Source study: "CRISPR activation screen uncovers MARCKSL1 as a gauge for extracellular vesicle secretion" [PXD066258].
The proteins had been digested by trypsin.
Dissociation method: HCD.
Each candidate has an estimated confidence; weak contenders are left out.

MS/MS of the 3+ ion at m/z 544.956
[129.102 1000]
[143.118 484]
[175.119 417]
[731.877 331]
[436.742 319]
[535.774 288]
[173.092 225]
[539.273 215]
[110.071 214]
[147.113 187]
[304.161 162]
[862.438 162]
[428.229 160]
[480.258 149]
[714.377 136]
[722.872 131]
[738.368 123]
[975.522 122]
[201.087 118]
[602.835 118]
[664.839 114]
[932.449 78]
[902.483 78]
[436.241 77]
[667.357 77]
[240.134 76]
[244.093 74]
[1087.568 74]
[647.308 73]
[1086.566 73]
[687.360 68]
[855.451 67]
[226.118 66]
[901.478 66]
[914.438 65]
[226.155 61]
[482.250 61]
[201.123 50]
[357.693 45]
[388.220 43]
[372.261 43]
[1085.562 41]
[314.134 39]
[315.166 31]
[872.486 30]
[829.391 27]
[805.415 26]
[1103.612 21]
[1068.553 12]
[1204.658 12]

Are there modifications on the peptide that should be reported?
None.

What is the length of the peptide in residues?
The peptide is 14 residues long.

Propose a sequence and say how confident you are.
1. AVEETKLSKENQTR	confident, 99%

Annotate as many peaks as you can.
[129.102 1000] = none
[143.118 484] = a2
[175.119 417] = y1
[731.877 331] = y12++
[436.742 319] = none
[535.774 288] = none
[173.092 225] = none
[539.273 215] = none
[110.071 214] = none
[147.113 187] = none
[304.161 162] = none
[862.438 162] = y7
[428.229 160] = none
[480.258 149] = none
[714.377 136] = none
[722.872 131] = y12-H2O++
[738.368 123] = none
[975.522 122] = y8
[201.087 118] = none
[602.835 118] = y10++
[664.839 114] = none
[932.449 78] = none
[902.483 78] = none
[436.241 77] = none
[667.357 77] = y11++
[240.134 76] = none
[244.093 74] = none
[1087.568 74] = none
[647.308 73] = y5
[1086.566 73] = none
[687.360 68] = none
[855.451 67] = none
[226.118 66] = none
[901.478 66] = none
[914.438 65] = none
[226.155 61] = none
[482.250 61] = none
[201.123 50] = none
[357.693 45] = none
[388.220 43] = none
[372.261 43] = none
[1085.562 41] = none
[314.134 39] = none
[315.166 31] = none
[872.486 30] = none
[829.391 27] = none
[805.415 26] = none
[1103.612 21] = y9
[1068.553 12] = none
[1204.658 12] = y10

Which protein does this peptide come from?
Sarcolemmal membrane-associated protein (SLMAP, Q14BN4), residues 428 to 441.

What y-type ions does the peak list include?
y1, y5, y7, y8, y9, y10, y11 and y12.

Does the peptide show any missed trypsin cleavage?
2, located after K6 and K9.

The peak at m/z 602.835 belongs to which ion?
m/z 602.835 = y10++; the last 10 residues (TKLSKENQTR), charge 2+.